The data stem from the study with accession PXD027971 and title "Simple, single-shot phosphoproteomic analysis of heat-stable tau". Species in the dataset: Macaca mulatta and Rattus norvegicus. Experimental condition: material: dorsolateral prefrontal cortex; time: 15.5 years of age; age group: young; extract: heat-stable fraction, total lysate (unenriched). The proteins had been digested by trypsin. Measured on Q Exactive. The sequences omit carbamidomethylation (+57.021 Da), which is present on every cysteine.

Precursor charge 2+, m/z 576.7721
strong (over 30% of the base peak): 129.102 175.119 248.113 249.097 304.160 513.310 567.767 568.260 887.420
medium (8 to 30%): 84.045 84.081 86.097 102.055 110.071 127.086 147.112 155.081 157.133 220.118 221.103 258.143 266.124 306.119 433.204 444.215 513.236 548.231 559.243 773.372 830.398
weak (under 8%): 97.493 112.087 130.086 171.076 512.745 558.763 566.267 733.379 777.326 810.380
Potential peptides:
- QHGGPKDEER (prob. 99%)
Elemental formula: C46H73N17O18
Share of listed intensity explained: 68%
Backbone bonds with an ion: 8 of 9
Observed mass: 1151.530 Da
Peak identities: 175.119 (y(1) +R); 304.160 (y(2) +E); 433.204 (y(3) +E); 548.231 (y(4) +D); 773.372 (y(6) +PK); 830.398 (y(7) +G); 887.420 (y(8) +G); 444.215 (y(8)++); 512.745 (y(9)++ +H); 266.124 (b(2) +QH); 248.113 (b(2)-H2O); 249.097 (b(2)-NH3); 306.119 (b(3)-NH3); 567.767 (precursor-H2O++); 568.260 (precursor-NH3++); 127.086 (int(GP-CO)); 155.081 (int(GP)); 84.045 (imm E-H2O); 84.081 (imm K-NH3); 102.055 (imm E); 110.071 (imm H); 112.087 (imm R-NH3)